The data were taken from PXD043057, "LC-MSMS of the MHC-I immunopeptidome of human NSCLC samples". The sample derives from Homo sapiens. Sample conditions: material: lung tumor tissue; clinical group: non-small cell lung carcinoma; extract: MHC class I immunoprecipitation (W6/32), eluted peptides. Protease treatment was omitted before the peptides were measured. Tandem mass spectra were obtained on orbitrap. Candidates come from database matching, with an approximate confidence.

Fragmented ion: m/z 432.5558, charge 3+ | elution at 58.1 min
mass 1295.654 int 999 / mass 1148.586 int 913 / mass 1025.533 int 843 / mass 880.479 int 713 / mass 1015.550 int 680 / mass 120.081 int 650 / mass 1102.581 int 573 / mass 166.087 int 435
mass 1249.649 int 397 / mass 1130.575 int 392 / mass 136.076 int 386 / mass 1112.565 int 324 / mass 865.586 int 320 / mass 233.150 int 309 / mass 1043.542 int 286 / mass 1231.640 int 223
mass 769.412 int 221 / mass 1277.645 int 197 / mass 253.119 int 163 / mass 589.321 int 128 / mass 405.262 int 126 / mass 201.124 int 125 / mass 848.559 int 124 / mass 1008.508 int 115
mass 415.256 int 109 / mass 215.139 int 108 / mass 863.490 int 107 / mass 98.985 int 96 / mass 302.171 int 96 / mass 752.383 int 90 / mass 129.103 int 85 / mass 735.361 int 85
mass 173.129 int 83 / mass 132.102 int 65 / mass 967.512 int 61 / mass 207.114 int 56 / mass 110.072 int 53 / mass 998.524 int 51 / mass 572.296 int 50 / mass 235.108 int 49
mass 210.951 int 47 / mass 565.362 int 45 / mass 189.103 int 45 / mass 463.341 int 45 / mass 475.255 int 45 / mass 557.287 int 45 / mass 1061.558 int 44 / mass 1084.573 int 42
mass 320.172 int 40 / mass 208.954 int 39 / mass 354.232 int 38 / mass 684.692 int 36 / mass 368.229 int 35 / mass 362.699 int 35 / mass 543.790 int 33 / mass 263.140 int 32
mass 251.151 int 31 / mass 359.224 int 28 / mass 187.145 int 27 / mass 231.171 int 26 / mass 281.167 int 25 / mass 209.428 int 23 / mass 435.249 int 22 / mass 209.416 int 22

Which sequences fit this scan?
RRFEYKYSF
ID confidence: confident

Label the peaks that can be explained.
166.087  y1
253.119  y2
589.321  b4
752.383  b5
880.479  b6
1043.542  b7
1130.575  b8
235.108  y2-18
572.296  b4-17
735.361  b5-17
1025.533  b7-18
1112.565  b8-18
1015.550  a7
1102.581  a8
1295.654  parent
120.081  imm F
136.076  imm Y

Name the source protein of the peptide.
Protein ERGIC-53 (LMAN1, P49257), residues 44 to 52.

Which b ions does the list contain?
b4, b5, b6, b7 and b8.

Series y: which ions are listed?
y1 and y2.